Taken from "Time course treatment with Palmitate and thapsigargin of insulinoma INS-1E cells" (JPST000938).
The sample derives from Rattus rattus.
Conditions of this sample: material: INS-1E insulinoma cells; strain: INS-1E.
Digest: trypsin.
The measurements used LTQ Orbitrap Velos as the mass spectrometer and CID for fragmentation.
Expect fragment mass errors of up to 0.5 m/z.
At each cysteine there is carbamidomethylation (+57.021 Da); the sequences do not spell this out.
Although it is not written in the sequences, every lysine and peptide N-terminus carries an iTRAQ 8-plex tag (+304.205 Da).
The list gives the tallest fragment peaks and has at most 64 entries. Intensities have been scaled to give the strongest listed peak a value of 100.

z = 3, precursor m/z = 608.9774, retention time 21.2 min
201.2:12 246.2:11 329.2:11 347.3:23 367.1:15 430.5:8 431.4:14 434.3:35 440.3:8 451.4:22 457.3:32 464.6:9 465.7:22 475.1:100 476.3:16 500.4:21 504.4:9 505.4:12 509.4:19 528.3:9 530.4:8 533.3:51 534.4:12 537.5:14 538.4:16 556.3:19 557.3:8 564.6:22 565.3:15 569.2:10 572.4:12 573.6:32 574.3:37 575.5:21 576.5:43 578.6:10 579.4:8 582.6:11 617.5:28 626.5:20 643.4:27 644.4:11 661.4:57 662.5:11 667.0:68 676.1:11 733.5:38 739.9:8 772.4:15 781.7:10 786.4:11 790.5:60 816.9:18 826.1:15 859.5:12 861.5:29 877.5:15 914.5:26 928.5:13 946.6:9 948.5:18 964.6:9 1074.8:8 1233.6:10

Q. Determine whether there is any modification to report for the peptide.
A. Nope.

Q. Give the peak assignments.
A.
y2 246.2
y3 347.3
y5 574.3
y6 661.4
y8 877.5
y9 964.6
b1 434.3
b2 533.3
b4 733.5
b5 861.5
b6 948.5
b9 2+ 626.5
b10 2+ 676.1
b11 2+ 739.9
b13 2+ 826.1
y3-H2O 329.2
y4-H2O 457.3
y6-H2O 643.4
y7-H2O 772.4
y8-H2O 859.5
y8-H2O 2+ 430.5
y10-H2O 1074.8
b7-H2O 2+ 509.4
b9-H2O 2+ 617.5
b10-H2O 2+ 667.0
b12-H2O 2+ 781.7
a2 505.4
a3 576.5
y7 or b12 2+ 790.5
b2 M+1 534.4
y6 M+1 662.5

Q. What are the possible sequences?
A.
- EVAEQSSESVQTAR, 99%

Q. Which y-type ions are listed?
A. y2, y3, y5, y6, y8 and y9.

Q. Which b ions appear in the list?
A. b1, b2, b4, b5, b6, b9, b10, b11 and b13.

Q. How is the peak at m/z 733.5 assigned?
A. m/z 733.5 = b4; the first 4 residues (EVAE), charge 1+.